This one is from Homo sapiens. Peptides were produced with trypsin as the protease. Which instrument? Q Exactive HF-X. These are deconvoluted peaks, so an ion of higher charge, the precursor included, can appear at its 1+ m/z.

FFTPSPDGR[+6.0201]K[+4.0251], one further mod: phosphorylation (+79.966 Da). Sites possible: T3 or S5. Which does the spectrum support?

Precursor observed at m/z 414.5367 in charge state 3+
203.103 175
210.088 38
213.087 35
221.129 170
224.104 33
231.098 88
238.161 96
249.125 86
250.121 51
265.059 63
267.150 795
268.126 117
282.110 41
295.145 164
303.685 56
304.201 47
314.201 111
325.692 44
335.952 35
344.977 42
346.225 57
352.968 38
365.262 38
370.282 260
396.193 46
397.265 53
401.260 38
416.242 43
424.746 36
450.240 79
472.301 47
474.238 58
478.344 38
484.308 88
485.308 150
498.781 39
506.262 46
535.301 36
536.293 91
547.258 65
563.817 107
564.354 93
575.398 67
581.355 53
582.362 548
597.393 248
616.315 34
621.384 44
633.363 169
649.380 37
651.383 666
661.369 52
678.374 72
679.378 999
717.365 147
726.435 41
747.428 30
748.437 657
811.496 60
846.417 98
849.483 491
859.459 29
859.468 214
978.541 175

S5, not T3, is consistent with b3 at 396.193 and y7 at 846.417. It sits on S5: FFTPS[+79.9663]PDGR[+6.0201]K[+4.0251].

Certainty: 0.99
Annotated peaks: y3 at 370.28 | y4 at 485.31 | y5 at 582.36 | y7 at 846.42 | y8++ at 474.24 | b2 at 295.15 | b3 at 396.19 | y5-H2O at 564.35 | y6-H3PO4 at 651.38 | y7-H3PO4 at 748.44 | y8-H3PO4 at 849.48 | y9-H3PO4++ at 498.78 | a2 at 267.15 | internal-PD at 213.09 | internal-FT-CO at 221.13 | internal-FT at 249.13 | internal-PS[+79.9663] at 265.06